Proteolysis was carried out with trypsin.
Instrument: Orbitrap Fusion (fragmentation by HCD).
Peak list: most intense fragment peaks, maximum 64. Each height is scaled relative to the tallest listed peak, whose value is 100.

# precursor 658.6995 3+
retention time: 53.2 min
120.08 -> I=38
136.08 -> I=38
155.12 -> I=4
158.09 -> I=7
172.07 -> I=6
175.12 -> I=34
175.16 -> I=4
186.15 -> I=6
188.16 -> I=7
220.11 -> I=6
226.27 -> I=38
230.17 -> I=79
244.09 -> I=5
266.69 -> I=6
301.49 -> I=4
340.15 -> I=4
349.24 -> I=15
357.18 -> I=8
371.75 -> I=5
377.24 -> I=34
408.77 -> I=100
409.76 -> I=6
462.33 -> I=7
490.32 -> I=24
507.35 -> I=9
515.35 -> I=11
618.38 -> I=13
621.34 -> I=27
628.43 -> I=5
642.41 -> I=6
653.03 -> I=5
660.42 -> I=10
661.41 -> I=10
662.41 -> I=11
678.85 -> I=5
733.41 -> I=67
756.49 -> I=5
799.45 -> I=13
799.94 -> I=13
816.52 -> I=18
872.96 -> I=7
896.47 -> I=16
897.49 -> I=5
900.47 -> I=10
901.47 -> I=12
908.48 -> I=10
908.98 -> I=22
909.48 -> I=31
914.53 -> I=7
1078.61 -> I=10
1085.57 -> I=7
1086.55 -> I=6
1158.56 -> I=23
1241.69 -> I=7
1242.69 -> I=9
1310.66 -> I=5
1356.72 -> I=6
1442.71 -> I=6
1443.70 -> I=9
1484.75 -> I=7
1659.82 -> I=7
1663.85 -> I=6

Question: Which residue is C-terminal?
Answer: The residue is arginine (R).

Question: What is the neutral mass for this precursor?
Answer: 1973.077 Da, where the mass equals 3 times (m/z − 1.00728).

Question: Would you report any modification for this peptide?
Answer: Reportable modification: yes; a TMT 6/10/11-plex tag on the N-terminus and a TMT 6/10/11-plex tag on K11.

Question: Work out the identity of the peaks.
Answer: 120.08 = F immonium, 136.08 = Y immonium, 158.09 = y1-NH3, 172.07 = GN internal, 175.12 = y1, 230.17 = whole tag, 244.09 = QD internal, 266.69 = y2(2+), 349.24 = a1, 357.18 = LQD internal, 371.75 = y4-NH3(2+), 377.24 = b1, 408.77 = y5(2+), 462.33 = a2, 490.32 = b2, 515.35 = y2-NH3, 618.38 = b3, 621.34 = y8(2+), 628.43 = y3-NH3, 642.41 = GNLK[TMT6plex] internal, 678.85 = y9(2+), 733.41 = b4, 816.52 = y5, 896.47 = b5, 914.53 = y6-NH3, 1078.61 = y7, 1158.56 = b7, 1241.69 = y8, 1242.69 = y8+i, 1356.72 = y9, 1442.71 = b10, 1443.70 = b10+i, 1484.75 = y10

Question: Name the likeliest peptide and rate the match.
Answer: [TMT6plex]-FLQDYFDGNLK[TMT6plex]R
Assignment confidence: confident, 99%

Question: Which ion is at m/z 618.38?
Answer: Assignment for m/z 618.38: b3, i.e. the first 3 residues (FLQ), charge 1+.